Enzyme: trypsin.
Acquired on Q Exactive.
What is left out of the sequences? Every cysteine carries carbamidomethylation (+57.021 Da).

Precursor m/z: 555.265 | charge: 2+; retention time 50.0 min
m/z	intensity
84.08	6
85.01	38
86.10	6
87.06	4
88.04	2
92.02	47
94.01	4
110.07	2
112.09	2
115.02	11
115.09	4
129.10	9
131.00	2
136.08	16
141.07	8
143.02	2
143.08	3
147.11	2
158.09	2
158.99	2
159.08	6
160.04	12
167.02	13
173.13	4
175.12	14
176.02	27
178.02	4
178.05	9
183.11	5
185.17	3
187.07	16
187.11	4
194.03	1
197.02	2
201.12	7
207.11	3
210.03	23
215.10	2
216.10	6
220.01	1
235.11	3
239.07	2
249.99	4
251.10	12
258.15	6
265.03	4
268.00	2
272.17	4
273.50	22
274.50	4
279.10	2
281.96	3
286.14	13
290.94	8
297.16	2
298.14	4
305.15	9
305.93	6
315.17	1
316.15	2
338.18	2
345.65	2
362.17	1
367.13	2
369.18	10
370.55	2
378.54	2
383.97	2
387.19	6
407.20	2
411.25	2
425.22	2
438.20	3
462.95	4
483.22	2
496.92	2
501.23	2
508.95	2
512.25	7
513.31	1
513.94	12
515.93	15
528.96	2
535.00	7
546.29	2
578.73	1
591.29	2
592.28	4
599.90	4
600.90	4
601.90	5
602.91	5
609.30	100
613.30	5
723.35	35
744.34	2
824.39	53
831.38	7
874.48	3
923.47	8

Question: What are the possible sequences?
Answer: ADVTNPSSYR, high

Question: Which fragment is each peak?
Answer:
y5: 609.30
y7: 824.39
y6: 723.35
b2: 187.07
Imm-Y: 136.08
y1: 175.12
b3: 286.14
internal SY: 251.10
b4-H2O: 369.18
y5^2: 305.15
y8: 923.47
internal VT: 201.12
y4: 512.25
a2: 159.08
internal TN: 216.10
b4: 387.19
a3: 258.15
internal VT-H2O: 183.11
internal DV-CO: 187.11
internal DVT-H2O: 298.14
internal VT-CO: 173.13
y5-NH3: 592.28
Imm-N: 87.06
internal DV: 215.10
b5: 501.23
y2: 338.18
y5-H2O: 591.29
y3: 425.22
y1-NH3: 158.09
internal VTN-H2O: 297.16
Imm-D: 88.04
internal DVT: 316.15
Imm-R-NH3: 112.09
b5-H2O: 483.22
internal VTN: 315.17
y6^2: 362.17

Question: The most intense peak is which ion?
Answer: The ion y5 gives the peak at m/z 609.30; it corresponds to the last 5 residues (PSSYR), charge 1+.

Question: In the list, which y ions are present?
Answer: y1, y2, y3, y4, y5, y6, y7 and y8.